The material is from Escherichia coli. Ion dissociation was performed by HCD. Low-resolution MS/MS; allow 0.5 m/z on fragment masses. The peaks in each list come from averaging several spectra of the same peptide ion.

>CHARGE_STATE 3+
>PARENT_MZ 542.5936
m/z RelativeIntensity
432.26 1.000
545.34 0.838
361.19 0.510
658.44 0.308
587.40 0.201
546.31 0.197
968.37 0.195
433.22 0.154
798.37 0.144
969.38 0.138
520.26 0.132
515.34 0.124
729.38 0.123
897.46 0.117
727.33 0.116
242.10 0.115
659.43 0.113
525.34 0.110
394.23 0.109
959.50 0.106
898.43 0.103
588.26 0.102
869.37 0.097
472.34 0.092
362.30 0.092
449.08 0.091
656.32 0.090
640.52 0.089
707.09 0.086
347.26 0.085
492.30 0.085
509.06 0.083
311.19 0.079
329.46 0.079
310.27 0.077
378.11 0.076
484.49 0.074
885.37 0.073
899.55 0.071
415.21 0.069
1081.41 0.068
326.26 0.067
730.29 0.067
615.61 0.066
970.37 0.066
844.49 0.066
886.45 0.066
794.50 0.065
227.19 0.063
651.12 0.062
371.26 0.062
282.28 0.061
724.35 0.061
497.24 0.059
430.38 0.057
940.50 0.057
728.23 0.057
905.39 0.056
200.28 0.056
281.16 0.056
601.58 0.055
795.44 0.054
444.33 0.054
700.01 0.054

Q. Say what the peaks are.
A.
mz,ion
361.19,y3
432.26,y4
545.34,y5
658.44,y6
729.38,y7
844.49,y8
959.50,y9
242.10,b3
520.26,b5
897.46,b8
449.08,b8++
968.37,b9
1081.41,b10
415.21,y4-NH3
371.26,b4-H2O
492.30,a5
362.30,y3 13C
433.22,y4 13C
546.31,y5 13C
659.43,y6 13C
730.29,y7 13C
969.38,b9 13C

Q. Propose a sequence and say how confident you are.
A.
  AVAFMM[+15.9949]DDALLAGER 0.90
  AVAFM[+15.9949]MDDALLAGER 0.10

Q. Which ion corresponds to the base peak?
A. Peak m/z 432.26 -> y4: the last 4 residues (AGER), charge 1+.

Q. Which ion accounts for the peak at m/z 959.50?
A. m/z 959.50 is labelled y9, which refers to the last 9 residues (DDALLAGER), charge 1+.

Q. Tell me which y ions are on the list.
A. y3, y4, y5, y6, y7, y8 and y9.